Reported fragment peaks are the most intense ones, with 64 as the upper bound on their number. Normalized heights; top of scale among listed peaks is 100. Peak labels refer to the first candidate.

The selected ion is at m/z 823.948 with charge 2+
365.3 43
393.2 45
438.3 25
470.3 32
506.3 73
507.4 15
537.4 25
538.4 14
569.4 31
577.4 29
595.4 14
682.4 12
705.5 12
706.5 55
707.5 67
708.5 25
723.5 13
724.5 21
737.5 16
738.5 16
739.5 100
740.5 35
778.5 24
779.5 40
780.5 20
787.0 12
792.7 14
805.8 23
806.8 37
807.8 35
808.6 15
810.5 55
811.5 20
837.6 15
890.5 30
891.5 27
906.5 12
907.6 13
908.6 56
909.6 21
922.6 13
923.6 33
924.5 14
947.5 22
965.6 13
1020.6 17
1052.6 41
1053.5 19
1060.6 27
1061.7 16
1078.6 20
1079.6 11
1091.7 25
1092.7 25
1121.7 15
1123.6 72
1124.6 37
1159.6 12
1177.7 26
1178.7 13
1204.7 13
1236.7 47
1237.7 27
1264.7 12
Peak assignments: no ion series assigned
Proposed peptide: no confident match

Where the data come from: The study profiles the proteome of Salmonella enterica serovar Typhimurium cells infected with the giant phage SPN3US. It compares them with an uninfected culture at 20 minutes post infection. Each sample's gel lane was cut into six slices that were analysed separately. Proteins were digested with trypsin. Instrument | LTQ Orbitrap Velos. Expect fragment mass errors of up to 0.5 m/z.